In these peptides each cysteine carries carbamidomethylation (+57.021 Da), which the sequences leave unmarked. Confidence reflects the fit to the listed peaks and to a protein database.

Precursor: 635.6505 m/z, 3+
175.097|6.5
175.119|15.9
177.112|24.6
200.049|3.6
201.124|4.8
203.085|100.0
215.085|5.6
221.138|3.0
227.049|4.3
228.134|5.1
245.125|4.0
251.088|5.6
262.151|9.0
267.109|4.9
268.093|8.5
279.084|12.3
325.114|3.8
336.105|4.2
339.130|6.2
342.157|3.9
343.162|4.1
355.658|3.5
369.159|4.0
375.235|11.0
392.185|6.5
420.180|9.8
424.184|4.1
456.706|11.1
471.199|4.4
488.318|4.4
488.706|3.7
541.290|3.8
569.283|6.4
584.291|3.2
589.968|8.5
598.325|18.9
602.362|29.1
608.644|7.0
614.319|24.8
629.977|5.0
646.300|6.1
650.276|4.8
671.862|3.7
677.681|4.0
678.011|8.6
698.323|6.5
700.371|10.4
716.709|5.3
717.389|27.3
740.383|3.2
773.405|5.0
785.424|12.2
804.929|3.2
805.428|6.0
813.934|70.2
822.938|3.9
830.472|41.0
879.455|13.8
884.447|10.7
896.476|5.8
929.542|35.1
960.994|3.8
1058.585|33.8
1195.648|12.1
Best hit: M[Oxidation]MGGLGFHEVLN[Deamidated]NLISR, probability 0.90 or MM[Oxidation]GGLGFHEVLN[Deamidated]NLISR, probability 0.05
Modified residues: oxidation on M1 and deamidation on N12
Theoretical neutral mass: 1903.9284 Da
Bond coverage: 15 of 16
Protein: Serine-protein kinase ATM (ATM, Q13315)
Location: 2531-2547
Protein's organism: Homo sapiens
Neutral mass: 1903.930 Da
Annotation (best match):
175.097|6.5 (unassigned)
175.119|15.9 (y1+)
177.112|24.6 (unassigned)
200.049|3.6 (unassigned)
201.124|4.8 (internal IS)
203.085|100.0 (unassigned)
215.085|5.6 (b2-CH4SO+)
221.138|3.0 (unassigned)
227.049|4.3 (unassigned)
228.134|5.1 (internal NL)
245.125|4.0 (y2-NH3+)
251.088|5.6 (a2+)
262.151|9.0 (y2+)
267.109|4.9 (internal HE)
268.093|8.5 (unassigned)
279.084|12.3 (b2+)
325.114|3.8 (unassigned)
336.105|4.2 (b3+)
339.130|6.2 (unassigned)
342.157|3.9 (internal GFH)
343.162|4.1 (internal LN[Deamidated]N)
355.658|3.5 (unassigned)
369.159|4.0 (unassigned)
375.235|11.0 (y3+)
392.185|6.5 (unassigned)
420.180|9.8 (unassigned)
424.184|4.1 (b8++)
456.706|11.1 (unassigned)
471.199|4.4 (internal GFHE)
488.318|4.4 (y4+)
488.706|3.7 (b9++)
541.290|3.8 (unassigned)
569.283|6.4 (unassigned)
584.291|3.2 (unassigned)
589.968|8.5 (unassigned)
598.325|18.9 (y10++)
602.362|29.1 (y5+)
608.644|7.0 (unassigned)
614.319|24.8 (prec-CH4SO+++)
629.977|5.0 (prec-NH3+++)
646.300|6.1 (b7-CH4SO+)
650.276|4.8 (unassigned)
671.862|3.7 (y11++)
677.681|4.0 (unassigned)
678.011|8.6 (unassigned)
698.323|6.5 (unassigned)
700.371|10.4 (y12++)
716.709|5.3 (unassigned)
717.389|27.3 (y6+)
740.383|3.2 (unassigned)
773.405|5.0 (unassigned)
785.424|12.2 (y14++)
804.929|3.2 (y15-H2O++)
805.428|6.0 (y15-NH3++)
813.934|70.2 (y15++)
822.938|3.9 (unassigned)
830.472|41.0 (y7+)
879.455|13.8 (y16++)
884.447|10.7 (unassigned)
896.476|5.8 (unassigned)
929.542|35.1 (y8+)
960.994|3.8 (unassigned)
1058.585|33.8 (y9+)
1195.648|12.1 (y10+)

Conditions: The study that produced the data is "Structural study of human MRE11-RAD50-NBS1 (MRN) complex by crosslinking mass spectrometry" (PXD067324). The sample originates from Homo sapiens. Cleaved with trypsin. MS used: Orbitrap Exploris 480. Fragments with a clear isotope pattern were recalculated as singly charged ions.